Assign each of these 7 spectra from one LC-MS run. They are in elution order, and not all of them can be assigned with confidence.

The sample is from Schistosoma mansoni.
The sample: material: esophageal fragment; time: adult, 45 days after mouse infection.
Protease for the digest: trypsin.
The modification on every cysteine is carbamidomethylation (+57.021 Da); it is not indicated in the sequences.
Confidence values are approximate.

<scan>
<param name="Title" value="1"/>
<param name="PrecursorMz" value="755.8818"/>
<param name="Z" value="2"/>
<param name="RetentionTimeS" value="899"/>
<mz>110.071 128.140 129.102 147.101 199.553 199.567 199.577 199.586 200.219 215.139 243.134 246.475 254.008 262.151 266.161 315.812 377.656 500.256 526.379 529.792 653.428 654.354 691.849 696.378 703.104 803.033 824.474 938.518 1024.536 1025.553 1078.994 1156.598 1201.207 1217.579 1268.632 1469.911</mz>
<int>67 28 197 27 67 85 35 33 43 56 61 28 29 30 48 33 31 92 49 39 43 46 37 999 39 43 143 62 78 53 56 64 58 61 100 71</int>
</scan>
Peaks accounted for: [(110.071, "immonium H"), (215.139, "a2+"), (243.134, "b2+"), (262.151, "y2+"), (500.256, "y4+"), (696.378, "y6+"), (824.474, "y7+"), (938.518, "y8+"), (1268.632, "y11+")]
Best match: IETNDNKPVTHSR
ID confidence: secure, 99%
Residues the ladder does not order: I1-E2, T3-D5, P8-V9, T10-H11, S12-R13

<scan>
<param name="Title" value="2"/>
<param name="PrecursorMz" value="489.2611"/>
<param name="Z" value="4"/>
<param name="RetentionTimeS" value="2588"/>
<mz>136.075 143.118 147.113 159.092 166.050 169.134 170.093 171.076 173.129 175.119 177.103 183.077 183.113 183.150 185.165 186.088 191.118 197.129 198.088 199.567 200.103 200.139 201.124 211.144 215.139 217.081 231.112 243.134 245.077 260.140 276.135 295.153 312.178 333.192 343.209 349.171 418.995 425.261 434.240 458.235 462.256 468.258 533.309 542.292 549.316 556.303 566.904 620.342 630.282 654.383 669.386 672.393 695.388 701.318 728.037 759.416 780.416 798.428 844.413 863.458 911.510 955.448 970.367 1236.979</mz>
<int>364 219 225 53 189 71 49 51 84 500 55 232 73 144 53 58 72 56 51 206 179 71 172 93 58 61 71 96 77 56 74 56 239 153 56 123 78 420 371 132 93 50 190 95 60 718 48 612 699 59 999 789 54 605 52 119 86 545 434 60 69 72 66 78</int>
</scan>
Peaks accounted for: [(175.119, "y1+"), (183.077, "b2-NH3+"), (200.103, "b2+"), (295.153, "y2-NH3+"), (312.178, "y2+"), (425.261, "y3+"), (458.235, "b10++"), (556.303, "y4+"), (669.386, "y5+"), (780.416, "y6-H2O+"), (798.428, "y6+"), (911.510, "y7+")]
Best match: AQGGTSLKDGQIELMLHR
ID confidence: secure, 99%
Residues the ladder does not order: A1-Q2, G3-G10

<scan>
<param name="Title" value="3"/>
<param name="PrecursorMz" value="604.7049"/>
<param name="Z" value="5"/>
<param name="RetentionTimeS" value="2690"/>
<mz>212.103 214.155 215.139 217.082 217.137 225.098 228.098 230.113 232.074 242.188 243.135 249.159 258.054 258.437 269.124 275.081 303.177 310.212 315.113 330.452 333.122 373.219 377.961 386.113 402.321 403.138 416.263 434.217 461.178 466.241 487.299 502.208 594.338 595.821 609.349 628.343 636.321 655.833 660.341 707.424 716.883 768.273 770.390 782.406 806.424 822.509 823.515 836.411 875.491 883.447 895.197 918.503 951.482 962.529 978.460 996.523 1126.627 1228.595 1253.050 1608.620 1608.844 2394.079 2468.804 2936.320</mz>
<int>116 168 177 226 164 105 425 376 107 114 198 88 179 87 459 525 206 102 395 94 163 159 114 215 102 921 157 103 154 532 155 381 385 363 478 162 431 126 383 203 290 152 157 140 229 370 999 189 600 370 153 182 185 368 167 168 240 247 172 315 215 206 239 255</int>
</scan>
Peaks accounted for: [(258.054, "b2-NH3+"), (275.081, "b2+"), (310.212, "PVI internal"), (315.113, "CAT-H2O internal"), (333.122, "CAT internal"), (373.219, "y3+"), (386.113, "b3-NH3+"), (403.138, "b3+"), (502.208, "b4+"), (595.821, "y10++"), (609.349, "y5-NH3+"), (628.343, "y11-CH4SO++"), (660.341, "y11++"), (716.883, "y12++"), (782.406, "y13++"), (883.447, "b8+"), (996.523, "b9+"), (1126.627, "y10-CH4SO+")]
Best match: CNQVGKPVICATQMLESM(ox)TTKPRPTR
ID confidence: probable, 90%
Residues the ladder does not order: C1-N2, G5-V8, C10-Q13, S17-R23, P24-R26

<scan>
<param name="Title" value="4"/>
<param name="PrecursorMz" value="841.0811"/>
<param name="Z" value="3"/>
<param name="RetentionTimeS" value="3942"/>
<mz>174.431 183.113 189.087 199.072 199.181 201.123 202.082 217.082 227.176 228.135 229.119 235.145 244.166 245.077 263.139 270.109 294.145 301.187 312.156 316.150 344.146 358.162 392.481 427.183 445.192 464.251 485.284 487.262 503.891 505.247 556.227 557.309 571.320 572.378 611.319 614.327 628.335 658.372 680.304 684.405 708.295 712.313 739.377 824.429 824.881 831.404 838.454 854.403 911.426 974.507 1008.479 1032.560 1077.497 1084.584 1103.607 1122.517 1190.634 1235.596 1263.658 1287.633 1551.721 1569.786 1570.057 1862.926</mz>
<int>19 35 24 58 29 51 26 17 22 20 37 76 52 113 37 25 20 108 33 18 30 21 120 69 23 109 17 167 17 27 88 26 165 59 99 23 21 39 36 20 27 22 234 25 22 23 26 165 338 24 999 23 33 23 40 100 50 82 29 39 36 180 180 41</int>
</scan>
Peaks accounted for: [(183.113, "SL-H2O internal"), (189.087, "a2+"), (199.072, "b2-H2O+"), (201.123, "SL internal"), (217.082, "b2+"), (228.135, "LN internal"), (229.119, "LD internal"), (244.166, "y2+"), (245.077, "DE internal"), (270.109, "PGD internal"), (301.187, "y3+"), (312.156, "b3-H2O+"), (316.150, "SLD internal"), (344.146, "DEV internal"), (358.162, "LDE internal"), (427.183, "b4-H2O+"), (445.192, "b4+"), (464.251, "y4+"), (485.284, "GLKW internal"), (556.227, "b5-H2O+"), (557.309, "LKWE internal"), (611.319, "y5+"), (712.313, "b7-H2O+"), (739.377, "y7+"), (831.404, "y15-NH3++"), (854.403, "y8+"), (911.426, "y9+"), (974.507, "y18++"), (1008.479, "y10+"), (1122.517, "y11+"), (1235.596, "y12+")]
Best match: ESLDEVGLKWELNPGDGAFYGPK
ID confidence: secure, 99%
Residues the ladder does not order: E1-S2, L3-D4, V6-E11, G17-A18, P22-K23

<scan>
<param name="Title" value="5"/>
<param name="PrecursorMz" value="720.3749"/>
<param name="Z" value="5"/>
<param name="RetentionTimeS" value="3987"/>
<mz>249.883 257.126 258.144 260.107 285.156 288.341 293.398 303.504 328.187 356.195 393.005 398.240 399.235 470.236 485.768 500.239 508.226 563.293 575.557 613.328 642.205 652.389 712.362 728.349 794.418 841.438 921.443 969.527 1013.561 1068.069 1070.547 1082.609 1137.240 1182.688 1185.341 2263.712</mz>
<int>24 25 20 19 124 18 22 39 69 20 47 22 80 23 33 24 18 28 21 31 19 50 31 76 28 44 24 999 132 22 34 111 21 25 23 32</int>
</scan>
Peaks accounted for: [(257.126, "AGQ internal"), (285.156, "GQV internal"), (356.195, "LNAG internal"), (398.240, "GQVI internal"), (399.235, "b4+"), (652.389, "y6+"), (712.362, "b7+"), (969.527, "y9+"), (1082.609, "y10+")]
Best match: VGKNPTDEQVKQYVMDTLNAGQVIPGYGHAVLR
ID confidence: uncertain, 60%
Next best: something unlisted (uncertain, 40%)

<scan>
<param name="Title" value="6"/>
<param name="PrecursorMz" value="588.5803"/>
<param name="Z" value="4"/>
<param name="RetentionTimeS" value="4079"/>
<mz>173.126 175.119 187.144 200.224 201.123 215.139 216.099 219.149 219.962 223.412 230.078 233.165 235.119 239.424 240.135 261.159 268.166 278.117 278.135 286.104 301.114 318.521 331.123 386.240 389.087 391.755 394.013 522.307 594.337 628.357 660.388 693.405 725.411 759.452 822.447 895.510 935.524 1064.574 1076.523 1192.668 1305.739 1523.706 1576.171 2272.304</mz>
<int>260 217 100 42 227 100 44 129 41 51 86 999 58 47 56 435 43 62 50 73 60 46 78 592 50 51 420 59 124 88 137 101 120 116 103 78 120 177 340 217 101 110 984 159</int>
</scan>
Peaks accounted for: [(187.144, "TI-CO internal"), (201.123, "y2-NH3+"), (215.139, "TI internal"), (216.099, "TN internal"), (230.078, "ND internal"), (233.165, "a2+"), (235.119, "HP internal"), (240.135, "PAA internal"), (261.159, "b2+"), (301.114, "NDA internal"), (331.123, "TND internal"), (386.240, "y4+"), (594.337, "y6+"), (693.405, "y7+"), (822.447, "y8+"), (935.524, "y9+"), (1064.574, "y10+"), (1192.668, "y11+")]
Best match: LFVTNDAATILKELEVAHPAAK
ID confidence: probable, 90%
Residues the ladder does not order: L1-F2, V3-L11, A17-H18, P19-K22

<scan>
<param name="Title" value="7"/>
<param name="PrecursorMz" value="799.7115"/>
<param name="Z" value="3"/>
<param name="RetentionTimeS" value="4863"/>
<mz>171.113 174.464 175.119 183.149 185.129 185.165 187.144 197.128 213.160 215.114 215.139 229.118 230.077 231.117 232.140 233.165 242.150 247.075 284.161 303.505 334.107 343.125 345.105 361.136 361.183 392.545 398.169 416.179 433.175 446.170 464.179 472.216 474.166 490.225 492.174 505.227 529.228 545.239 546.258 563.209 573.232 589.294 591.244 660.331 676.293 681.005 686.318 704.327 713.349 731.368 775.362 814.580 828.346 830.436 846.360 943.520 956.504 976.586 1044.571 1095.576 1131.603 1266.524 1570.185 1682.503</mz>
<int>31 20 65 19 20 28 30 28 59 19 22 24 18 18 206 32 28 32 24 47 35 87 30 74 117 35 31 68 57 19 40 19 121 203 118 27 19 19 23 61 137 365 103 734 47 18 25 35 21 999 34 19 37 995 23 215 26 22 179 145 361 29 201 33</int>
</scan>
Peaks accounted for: [(171.113, "VA internal"), (175.119, "y1+"), (185.129, "LA internal"), (185.165, "VL-CO internal"), (187.144, "TI-CO internal"), (197.128, "TI-H2O internal"), (213.160, "VL internal"), (215.114, "y2-NH3+"), (215.139, "TI internal"), (229.118, "VE internal"), (230.077, "DN internal"), (231.117, "MV internal"), (232.140, "y2+"), (242.150, "VAA internal"), (247.075, "DM internal"), (334.107, "SDM internal"), (343.125, "b4-H2O+"), (345.105, "DDN internal"), (361.136, "b4+"), (361.183, "y3+"), (433.175, "SDMV internal"), (464.179, "a5+"), (472.216, "y4-H2O+"), (474.166, "b5-H2O+"), (490.225, "y4+"), (492.174, "b5+"), (573.232, "b6-H2O+"), (589.294, "y5+"), (591.244, "b6+"), (660.331, "y6+"), (686.318, "b7-H2O+"), (704.327, "b7+"), (731.368, "y7+"), (775.362, "b8+"), (830.436, "y8+"), (943.520, "y9+"), (1044.571, "y10+"), (1131.603, "y11+"), (1266.524, "b12+")]
Best match: SASDMVLADDNFSTIVAAVEEGR
ID confidence: secure, 99%
Residues the ladder does not order: S1-D4, D9-F12